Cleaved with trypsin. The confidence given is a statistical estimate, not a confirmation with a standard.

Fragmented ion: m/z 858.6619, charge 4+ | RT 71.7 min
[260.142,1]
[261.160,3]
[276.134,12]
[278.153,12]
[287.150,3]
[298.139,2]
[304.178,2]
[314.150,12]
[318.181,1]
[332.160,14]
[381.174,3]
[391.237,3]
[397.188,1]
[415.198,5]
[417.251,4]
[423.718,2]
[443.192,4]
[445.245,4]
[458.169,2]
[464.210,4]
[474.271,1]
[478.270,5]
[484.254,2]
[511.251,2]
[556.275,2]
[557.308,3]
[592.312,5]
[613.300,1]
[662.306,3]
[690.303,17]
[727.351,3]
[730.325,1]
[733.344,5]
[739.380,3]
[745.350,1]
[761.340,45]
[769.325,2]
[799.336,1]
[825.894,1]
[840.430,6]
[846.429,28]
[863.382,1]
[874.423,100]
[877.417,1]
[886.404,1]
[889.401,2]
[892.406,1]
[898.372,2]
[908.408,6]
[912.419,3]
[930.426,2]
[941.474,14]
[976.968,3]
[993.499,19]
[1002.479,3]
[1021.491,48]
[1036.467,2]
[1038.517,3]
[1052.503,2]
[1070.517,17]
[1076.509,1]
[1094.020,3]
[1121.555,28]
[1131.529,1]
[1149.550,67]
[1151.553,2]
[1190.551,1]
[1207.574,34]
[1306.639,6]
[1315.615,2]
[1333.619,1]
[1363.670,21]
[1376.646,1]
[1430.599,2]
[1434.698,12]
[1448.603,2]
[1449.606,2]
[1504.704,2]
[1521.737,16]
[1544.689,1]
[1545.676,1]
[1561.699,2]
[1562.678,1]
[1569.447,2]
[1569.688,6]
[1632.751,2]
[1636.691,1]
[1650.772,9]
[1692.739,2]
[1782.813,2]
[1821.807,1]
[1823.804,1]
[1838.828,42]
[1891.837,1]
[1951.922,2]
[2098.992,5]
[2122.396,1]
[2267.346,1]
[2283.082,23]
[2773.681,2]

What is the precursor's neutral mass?
3430.618 Da, found by subtracting 1.00728 from the m/z and multiplying the difference by 4.

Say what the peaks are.
y2 +MK = 278.153; y3 +I = 391.237; y4 +S = 478.270; y5 +N = 592.312; y6 +F = 739.380; y7 +T = 840.430; y8 +T = 941.474; y9 +E = 1070.517; y10 +H = 1207.574; y11 +V = 1306.639; y12 +G = 1363.670; y13 +A = 1434.698; y14 +S = 1521.737; y15 +E = 1650.772; y17 +GM = 1838.828; y18 +L = 1951.922; y19 +F = 2098.992; y21 +PS = 2283.082; b2 +FR = 304.178; b3 +C[Carbamidomethyl] = 464.210; b5 +PE = 690.303; b6 +A = 761.340; b6++ = 381.174; b7 +L = 874.423; b8 +F = 1021.491; b8++ = 511.251; b9 +Q = 1149.550; y2-H2O = 260.142; y9-H2O = 1052.503; y10-NH3 = 1190.551; y14-NH3 = 1504.704; y17-NH3 = 1821.807; b2-NH3 = 287.150; b9-H2O = 1131.529; b11-H2O = 1315.615; a5 = 662.306; a6 = 733.344; a7 = 846.429; a8 = 993.499; a9 = 1121.555; internal-LF = 261.160; internal-FQ = 276.134; internal-PEA = 298.139; internal-PSF-H2O = 314.150; internal-FLG = 318.181; internal-PSF = 332.160; internal-PSFL = 445.245; internal-C[Carbamidomethyl]PEA = 458.169

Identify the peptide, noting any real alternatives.
FRC[Carbamidomethyl]PEALFQPSFLGMESAGVHETTFNSIMK
Est. probability: 0.99
Alternatives: none

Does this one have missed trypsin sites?
Number missed: 1, directly after R2.

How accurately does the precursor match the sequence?
We calculate m/z 858.6610, so the error is +1.1 ppm.